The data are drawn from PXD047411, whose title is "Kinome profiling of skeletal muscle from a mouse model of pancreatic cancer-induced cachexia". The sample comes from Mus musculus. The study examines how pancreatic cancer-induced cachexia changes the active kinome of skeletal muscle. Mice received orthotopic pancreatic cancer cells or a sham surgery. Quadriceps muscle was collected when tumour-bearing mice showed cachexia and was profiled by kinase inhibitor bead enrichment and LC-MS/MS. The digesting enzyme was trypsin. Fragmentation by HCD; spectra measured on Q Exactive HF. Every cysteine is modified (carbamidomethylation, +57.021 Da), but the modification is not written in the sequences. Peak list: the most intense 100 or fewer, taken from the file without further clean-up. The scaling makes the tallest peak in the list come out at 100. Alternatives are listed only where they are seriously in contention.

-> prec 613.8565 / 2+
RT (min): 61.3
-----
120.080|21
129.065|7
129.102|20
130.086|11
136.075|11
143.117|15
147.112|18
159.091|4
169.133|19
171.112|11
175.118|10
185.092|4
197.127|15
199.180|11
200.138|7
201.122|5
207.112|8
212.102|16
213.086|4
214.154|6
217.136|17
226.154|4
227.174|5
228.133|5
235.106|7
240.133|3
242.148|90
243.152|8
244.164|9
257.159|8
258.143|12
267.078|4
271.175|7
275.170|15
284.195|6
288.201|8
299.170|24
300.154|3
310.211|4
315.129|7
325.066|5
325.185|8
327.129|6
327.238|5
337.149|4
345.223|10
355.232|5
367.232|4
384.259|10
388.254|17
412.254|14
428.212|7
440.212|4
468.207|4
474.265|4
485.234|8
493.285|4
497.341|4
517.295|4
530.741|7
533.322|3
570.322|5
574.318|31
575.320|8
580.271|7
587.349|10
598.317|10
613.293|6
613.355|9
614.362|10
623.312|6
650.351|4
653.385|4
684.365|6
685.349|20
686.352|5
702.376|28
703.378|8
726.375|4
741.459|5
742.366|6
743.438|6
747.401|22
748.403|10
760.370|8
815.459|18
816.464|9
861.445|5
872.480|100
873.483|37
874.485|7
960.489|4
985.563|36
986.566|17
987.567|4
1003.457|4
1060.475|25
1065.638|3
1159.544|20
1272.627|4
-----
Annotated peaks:
147.112  y1 +K
275.170  y2 +Q
388.254  y3 +I
517.295  y4 +E
574.318  y5 +G
702.376  y6 +Q
815.459  y7 +I
872.480  y8 +G
985.563  y9 +L
493.285  y9^2
129.065  b2 +GA
242.148  b3 +I
355.232  b4 +L
412.254  b5 +G
129.102  y1-18
130.086  y1-17
257.159  y2-18
258.143  y2-17
684.365  y6-18
685.349  y6-17
214.154  a3
327.238  a4
384.259  a5
143.117  int LG-28
171.112  int LG
199.180  int IL-28
227.174  int IL
284.195  int ILG
299.170  int GIQ
300.154  int GEI
315.129  int QGE
428.212  int IQGE
243.152  b3 13C
575.320  y5 13C
686.352  y6-17 13C
703.378  y6 13C
816.464  y7 13C
873.483  y8 13C
874.485  y8 13C2
986.566  y9 13C
987.567  y9 13C2
Best match: GAILGIQGEIQK - confident
Formula: C54H95N15O17; Precursor mass error: -3.7 ppm; Matched intensity: 59%; Bond coverage: 10 of 11; Order not shown by the fragments: G1-A2